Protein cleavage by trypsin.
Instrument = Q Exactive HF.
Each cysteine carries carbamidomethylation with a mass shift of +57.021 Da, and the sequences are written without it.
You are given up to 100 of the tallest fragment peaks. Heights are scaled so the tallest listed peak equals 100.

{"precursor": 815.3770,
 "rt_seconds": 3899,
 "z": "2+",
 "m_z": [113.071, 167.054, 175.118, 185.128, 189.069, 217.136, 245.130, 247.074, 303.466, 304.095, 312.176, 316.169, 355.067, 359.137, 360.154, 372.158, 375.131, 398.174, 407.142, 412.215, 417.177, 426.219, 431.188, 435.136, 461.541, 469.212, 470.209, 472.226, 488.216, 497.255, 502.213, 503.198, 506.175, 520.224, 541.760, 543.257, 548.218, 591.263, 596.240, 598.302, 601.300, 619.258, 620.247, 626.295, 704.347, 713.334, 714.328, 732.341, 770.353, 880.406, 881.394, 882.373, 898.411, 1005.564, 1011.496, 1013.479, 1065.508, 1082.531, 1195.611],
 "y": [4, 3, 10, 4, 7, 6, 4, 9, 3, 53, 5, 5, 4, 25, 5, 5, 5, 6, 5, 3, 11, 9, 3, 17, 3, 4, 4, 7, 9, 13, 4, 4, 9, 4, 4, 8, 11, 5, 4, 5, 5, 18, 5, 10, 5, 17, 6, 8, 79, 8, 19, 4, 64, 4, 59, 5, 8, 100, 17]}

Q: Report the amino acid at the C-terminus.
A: Arginine, i.e. R.

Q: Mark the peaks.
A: y1 at 175.118 | y2 at 312.176 | y4 at 426.219 | y5 at 497.255 | y6 at 626.295 | y7 at 713.334 | y8 at 770.353 | y9 at 898.411 | y10 at 1011.496 | y11 at 1082.531 | y11++ at 541.760 | y12 at 1195.611 | y12++ at 598.302 | b2 at 189.069 | b3 at 304.095 | b4 at 435.136 | b5 at 548.218 | b6 at 619.258 | b7 at 732.341 | y9-H2O at 880.406 | y9-NH3 at 881.394 | y11-NH3 at 1065.508 | b7-H2O at 714.328 | a4 at 407.142 | a5 at 520.224 | a6 at 591.263 | a7 at 704.347 | internal IA at 185.128 | internal MI-CO at 217.136 | internal MI at 245.130 | internal MD at 247.074 | internal MIA at 316.169

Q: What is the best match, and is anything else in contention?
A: GMDMIALQGSEAGGHR
Assignment confidence: firm

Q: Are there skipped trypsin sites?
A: Zero.

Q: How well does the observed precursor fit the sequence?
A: The calculated m/z equals 815.3772; accordingly, the error equals -0.3 ppm.

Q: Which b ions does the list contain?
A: b2, b3, b4, b5, b6 and b7.

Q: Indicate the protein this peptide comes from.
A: Probable nitronate monooxygenase (BATR1942_13470, A0ABN3ZDC5), residues 164 to 179.